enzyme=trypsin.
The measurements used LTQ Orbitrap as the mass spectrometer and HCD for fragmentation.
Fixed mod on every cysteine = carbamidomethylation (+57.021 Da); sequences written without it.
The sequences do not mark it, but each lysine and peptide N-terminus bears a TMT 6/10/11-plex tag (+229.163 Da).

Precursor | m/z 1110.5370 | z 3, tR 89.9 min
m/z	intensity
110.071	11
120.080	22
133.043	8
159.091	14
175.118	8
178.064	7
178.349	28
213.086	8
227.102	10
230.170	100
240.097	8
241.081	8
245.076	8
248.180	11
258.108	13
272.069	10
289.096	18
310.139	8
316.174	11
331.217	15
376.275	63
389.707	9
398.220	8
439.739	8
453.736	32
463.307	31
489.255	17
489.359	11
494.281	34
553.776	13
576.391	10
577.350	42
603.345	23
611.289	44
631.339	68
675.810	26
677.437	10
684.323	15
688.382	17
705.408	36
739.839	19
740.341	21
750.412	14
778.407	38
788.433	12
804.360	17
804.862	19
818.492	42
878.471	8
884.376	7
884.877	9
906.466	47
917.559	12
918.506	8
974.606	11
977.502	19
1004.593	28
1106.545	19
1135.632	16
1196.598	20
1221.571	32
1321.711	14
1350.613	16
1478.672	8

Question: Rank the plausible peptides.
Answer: TYHFQAEDEQECQIWMSVLQNSK, secure

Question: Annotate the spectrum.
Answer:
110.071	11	imm(H)
120.080	22	imm(F)
133.043	8	imm(C(cam))
159.091	14	imm(W)
175.118	8	?
178.064	7	?
178.349	28	?
213.086	8	?
227.102	10	?
230.170	100	whole tag
240.097	8	int(EQ-H2O)
241.081	8	?
245.076	8	int(ED)
248.180	11	?
258.108	13	int(EQ)
272.069	10	?
289.096	18	int(CQ)
310.139	8	?
316.174	11	b_3++
331.217	15	b_1
376.275	63	y_1
389.707	9	b_4++
398.220	8	?
439.739	8	?
453.736	32	b_5++
463.307	31	y_2
489.255	17	b_6++
489.359	11	?
494.281	34	b_2
553.776	13	b_7++
576.391	10	?
577.350	42	y_3
603.345	23	a_3
611.289	44	b_8++
631.339	68	b_3
675.810	26	b_9++
677.437	10	?
684.323	15	?
688.382	17	y_4-NH3
705.408	36	y_4
739.839	19	b_10++
740.341	21	b_10++ isotope
750.412	14	a_4
778.407	38	b_4
788.433	12	?
804.360	17	b_11++
804.862	19	b_11++ isotope
818.492	42	y_5
878.471	8	a_5
884.376	7	b_12++
884.877	9	b_12++ isotope
906.466	47	b_5
917.559	12	y_6
918.506	8	?
974.606	11	?
977.502	19	b_6
1004.593	28	y_7
1106.545	19	b_7
1135.632	16	y_8
1196.598	20	?
1221.571	32	b_8
1321.711	14	y_9
1350.613	16	b_9
1478.672	8	b_10

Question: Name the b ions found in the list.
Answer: b1, b2, b3, b4, b5, b6, b7, b8, b9, b10, b11 and b12.

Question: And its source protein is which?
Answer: Arf-GAP with SH3 domain, ANK repeat and PH domain-containing protein 2 (ASAP2, O43150, Homo sapiens), residues 374 to 396; the same sequence is also encoded elsewhere (other genes: 1).

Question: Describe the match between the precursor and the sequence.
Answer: The deviation from the calculated m/z of 1110.5372 is -0.2 ppm.